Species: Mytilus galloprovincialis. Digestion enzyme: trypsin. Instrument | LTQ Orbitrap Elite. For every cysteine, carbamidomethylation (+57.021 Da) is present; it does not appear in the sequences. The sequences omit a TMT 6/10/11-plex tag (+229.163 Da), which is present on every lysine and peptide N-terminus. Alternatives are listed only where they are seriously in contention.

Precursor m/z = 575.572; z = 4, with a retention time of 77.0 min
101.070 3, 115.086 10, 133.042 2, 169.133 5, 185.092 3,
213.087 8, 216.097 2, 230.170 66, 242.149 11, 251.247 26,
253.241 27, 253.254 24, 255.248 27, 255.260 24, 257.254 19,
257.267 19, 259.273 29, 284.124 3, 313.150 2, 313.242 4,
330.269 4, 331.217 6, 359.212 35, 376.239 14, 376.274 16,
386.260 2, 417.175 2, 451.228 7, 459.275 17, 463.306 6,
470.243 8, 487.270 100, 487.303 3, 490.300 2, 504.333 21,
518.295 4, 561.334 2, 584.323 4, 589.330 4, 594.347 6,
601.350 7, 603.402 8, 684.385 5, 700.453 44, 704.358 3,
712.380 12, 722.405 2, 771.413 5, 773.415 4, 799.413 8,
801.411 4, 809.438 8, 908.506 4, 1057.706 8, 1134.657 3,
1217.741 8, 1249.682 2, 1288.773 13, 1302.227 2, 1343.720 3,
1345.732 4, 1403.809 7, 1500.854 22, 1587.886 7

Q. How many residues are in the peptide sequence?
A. 14 amino acid residues.

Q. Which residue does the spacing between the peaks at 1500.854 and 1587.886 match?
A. The gap comes to 87.032. The residue that fits is serine (S), residue mass 87.032.

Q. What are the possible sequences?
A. EQPQSPDACKPVQK
ID confidence: near certain
Close rivals: -

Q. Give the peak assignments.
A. {"376.274": "y1", "504.333": "y2", "603.402": "y3", "700.453": "y4", "1057.706": "y5", "1217.741": "y6", "1288.773": "y7", "1403.809": "y8", "1500.854": "y9", "1587.886": "y10", "359.212": "b1", "487.270": "b2", "584.323": "b3", "712.380": "b4", "799.413": "b5", "487.303": "y2-NH3", "470.243": "b2-NH3", "331.217": "a1", "459.275": "a2", "684.385": "a4", "771.413": "a5", "185.092": "internal SP", "213.087": "internal PD", "216.097": "internal QS", "284.124": "internal PDA", "313.150": "internal PQS", "490.300": "internal CK-CO", "518.295": "internal CK", "589.330": "internal ACK", "704.358": "internal DACK", "801.411": "internal PDACK", "101.070": "imm Q", "133.042": "imm C(cam)", "230.170": "tag ion"}

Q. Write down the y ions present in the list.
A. y1, y2, y3, y4, y5, y6, y7, y8, y9 and y10.

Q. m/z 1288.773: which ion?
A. The ion y7 accounts for m/z 1288.773: the last 7 residues (ACKPVQK), charge 1+.